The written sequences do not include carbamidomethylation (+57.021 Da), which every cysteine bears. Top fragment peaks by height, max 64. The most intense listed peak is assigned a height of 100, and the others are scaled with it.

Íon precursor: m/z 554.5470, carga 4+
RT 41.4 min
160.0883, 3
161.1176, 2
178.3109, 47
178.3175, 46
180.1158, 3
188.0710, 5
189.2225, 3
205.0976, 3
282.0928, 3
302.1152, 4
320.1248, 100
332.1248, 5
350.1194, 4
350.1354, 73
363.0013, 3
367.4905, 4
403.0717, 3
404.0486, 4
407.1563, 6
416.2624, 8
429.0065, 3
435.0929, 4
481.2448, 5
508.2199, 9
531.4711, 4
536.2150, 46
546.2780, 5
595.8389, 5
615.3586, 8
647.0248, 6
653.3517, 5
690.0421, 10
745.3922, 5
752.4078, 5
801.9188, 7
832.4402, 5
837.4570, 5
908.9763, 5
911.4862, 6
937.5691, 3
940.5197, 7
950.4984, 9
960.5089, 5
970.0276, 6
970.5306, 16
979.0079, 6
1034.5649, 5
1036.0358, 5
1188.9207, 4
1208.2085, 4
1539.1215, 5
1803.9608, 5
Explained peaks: y16 2+ at 908.9763, z8 at 911.4862, z17 2+ at 950.4984, z18 2+ +G at 979.0079, z19 2+ +N at 1036.0358, c4 at 416.2624, c6 +AQ at 615.3586, c9 +EPV at 940.5197, c11 2+ +HL at 595.8389, c12 2+ +D at 653.3517, c14 2+ +SP at 745.3922, c16 2+ +AI at 837.4570, c18 2+ +KH at 970.0276, c18 3+ at 647.0248
Candidates:
1. KNGVAQEPVHLDSPAIKHQF (prob. 0.99)
Formula: C99H155N29O29
Backbone bonds with an ion: 11 of 19
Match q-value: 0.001
Protein match: Alpha-1B-glycoprotein (A1BG, P04217)
Location: 62-81
Protein's organism: Homo sapiens
Measured neutral mass: 2214.159 Da

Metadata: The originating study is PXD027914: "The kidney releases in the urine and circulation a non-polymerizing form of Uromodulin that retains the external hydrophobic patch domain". The sample comes from Homo sapiens. Sample details: method: Orbitrap Fusion Lumos, chymotrypsin digest, EThcD. Digest: chymotrypsin. The experiment used EThcD for fragmentation.